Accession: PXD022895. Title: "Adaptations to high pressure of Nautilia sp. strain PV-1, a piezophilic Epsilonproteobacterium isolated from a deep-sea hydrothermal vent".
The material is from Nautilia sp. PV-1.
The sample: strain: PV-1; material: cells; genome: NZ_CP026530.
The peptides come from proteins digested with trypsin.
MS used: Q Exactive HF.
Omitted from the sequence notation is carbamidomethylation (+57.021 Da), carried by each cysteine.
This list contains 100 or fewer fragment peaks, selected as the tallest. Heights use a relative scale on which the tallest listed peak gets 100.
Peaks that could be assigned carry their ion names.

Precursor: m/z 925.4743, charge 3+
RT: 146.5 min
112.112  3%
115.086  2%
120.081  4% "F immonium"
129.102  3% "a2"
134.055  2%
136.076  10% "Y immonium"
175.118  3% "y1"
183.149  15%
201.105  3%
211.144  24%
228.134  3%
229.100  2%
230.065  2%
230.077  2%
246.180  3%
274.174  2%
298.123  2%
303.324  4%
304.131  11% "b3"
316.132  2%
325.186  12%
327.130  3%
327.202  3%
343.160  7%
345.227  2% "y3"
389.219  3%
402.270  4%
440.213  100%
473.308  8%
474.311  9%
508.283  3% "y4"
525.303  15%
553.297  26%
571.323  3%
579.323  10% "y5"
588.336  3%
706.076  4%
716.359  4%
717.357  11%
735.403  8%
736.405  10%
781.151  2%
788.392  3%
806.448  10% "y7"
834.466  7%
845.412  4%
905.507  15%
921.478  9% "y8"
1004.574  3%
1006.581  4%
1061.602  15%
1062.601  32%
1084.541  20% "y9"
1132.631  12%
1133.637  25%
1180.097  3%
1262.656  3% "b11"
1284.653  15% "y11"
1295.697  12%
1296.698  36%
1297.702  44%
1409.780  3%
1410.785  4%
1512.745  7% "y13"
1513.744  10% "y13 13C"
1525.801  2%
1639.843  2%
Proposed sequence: VGM[+15.9949]IFQKPTPFPMSIYDNIAYGLR (0.90)
Modifications: oxidation on M3
Calculated monoisotopic mass: 2773.3972 Da
Precursor mass error: +1.4 ppm
Share of listed intensity explained: 18%
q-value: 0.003
Protein match: Phosphate ABC transporter, ATP-binding protein (pstB, B9L7X6)
Location: 102-125
Measured neutral mass: 2773.401 Da
Stretches of unproven order: V1-M3, I4-F11, P12-M13, S14-I15, N18-I19, G22-L23